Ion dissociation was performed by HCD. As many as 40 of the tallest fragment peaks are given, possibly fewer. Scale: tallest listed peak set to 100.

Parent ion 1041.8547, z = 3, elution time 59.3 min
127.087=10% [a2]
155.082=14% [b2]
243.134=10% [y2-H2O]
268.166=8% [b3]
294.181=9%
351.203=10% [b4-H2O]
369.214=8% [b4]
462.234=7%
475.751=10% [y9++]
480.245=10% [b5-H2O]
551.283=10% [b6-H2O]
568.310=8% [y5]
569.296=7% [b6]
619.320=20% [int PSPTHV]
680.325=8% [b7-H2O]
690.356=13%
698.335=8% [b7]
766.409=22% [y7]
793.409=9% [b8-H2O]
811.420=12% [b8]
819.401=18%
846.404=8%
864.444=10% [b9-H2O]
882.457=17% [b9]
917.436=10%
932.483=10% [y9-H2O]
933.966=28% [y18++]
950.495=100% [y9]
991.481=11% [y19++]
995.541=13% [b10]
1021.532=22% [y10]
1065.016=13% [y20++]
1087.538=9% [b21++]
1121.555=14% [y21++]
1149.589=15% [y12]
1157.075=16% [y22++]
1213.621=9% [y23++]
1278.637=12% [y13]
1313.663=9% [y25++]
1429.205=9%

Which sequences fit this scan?
- GPLTEAELALFDPFSKEEGAAPSPTHVAEL (0.99)

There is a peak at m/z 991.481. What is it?
Peak m/z 991.481 -> y19++: the last 19 residues (DPFSKEEGAAPSPTHVAEL), charge 2+.

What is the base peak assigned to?
You are looking at y9 at m/z 950.495, which corresponds to the last 9 residues (PSPTHVAEL), charge 1+.

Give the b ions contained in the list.
b2, b3, b4, b6, b7, b8, b9, b10 and b21.

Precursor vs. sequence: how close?
We calculate m/z 1041.8555, so the error is -0.8 ppm.